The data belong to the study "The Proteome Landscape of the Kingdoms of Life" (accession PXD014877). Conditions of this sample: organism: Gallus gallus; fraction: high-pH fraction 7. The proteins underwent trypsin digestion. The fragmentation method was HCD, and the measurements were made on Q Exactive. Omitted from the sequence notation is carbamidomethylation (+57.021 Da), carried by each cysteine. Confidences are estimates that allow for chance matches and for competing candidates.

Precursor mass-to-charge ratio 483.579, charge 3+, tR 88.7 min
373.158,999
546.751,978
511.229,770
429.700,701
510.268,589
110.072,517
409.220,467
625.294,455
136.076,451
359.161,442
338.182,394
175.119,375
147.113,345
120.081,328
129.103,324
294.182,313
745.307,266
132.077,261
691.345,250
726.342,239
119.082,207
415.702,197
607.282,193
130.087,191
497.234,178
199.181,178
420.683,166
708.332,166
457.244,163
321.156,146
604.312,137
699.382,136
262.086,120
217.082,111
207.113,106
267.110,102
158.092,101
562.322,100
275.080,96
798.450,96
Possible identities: {"TCEFIVHSLSQK": "probable"}
Elemental formula: C63H101N17O20S
Share of listed intensity explained: 17%
Backbone bonds with an ion: 5 of 11
Source protein: Vacuolar protein sorting-associated protein 26C (DSCR3, E1BSI1)
Residues: 136-147
Measured neutral mass: 1447.715 Da
Order not fixed by the main ion series: T1-C2, E3-I5, S8-Q11
Marked peaks: 147.113 y(1), 562.322 y(5), 699.382 y(6), 798.450 y(7), 262.086 b(2), 129.103 y(1)-18, 130.087 y(1)-17, 110.072 immonium H, 120.081 immonium F
Likely interfering peptide: HEM(ox)PPHIYAITDTAYR (4+), giving 175.119 y(1), 267.110 b(2), 338.182 y(2), 409.220 y(3), 510.268 y(4), 625.294 y(5), 726.342 y(6), 745.307 b(6)